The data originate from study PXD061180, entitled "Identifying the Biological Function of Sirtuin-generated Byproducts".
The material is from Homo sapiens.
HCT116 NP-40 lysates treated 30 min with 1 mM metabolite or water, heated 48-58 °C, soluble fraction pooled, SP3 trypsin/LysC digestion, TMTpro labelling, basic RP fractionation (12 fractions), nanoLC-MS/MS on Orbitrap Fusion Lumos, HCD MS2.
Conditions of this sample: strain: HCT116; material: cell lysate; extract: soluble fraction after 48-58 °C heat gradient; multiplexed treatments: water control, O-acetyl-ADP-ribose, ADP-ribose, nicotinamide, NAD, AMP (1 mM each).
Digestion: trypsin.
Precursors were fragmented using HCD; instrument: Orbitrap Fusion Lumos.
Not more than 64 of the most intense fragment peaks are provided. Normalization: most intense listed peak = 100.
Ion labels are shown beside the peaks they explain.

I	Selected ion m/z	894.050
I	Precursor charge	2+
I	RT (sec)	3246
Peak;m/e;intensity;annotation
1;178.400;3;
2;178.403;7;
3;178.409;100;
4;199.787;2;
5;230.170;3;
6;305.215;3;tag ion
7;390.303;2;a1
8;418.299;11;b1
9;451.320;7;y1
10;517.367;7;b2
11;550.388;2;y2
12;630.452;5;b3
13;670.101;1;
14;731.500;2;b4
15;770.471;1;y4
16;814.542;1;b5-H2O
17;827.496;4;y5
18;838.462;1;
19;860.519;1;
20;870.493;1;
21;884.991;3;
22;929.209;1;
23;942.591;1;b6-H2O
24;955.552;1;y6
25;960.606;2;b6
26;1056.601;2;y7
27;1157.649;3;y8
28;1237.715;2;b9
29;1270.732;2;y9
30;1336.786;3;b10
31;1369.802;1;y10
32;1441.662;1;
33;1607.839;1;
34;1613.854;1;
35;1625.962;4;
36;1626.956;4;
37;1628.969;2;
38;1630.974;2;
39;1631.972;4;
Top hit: [+304.2071]-LVITTQGGYVK[+304.2071]
ID confidence: very high
Modifications: a TMTpro tag on the N-terminus and a TMTpro tag on K11; Chemical formula: C70[13C]14H141N15[15N]4O22; Calculated monoisotopic mass: 1786.0850 Da; Bonds covered: 9 of 10; Source protein: Dual E2 ubiquitin-conjugating enzyme/E3 ubiquitin-protein ligase BIRC6 (BIRC6, Q9NR09); Location: 903-913; Neutral mass: 1786.085 Da; Peptide ends: one end was not made by the enzyme; Order taken from the database: G8-Y9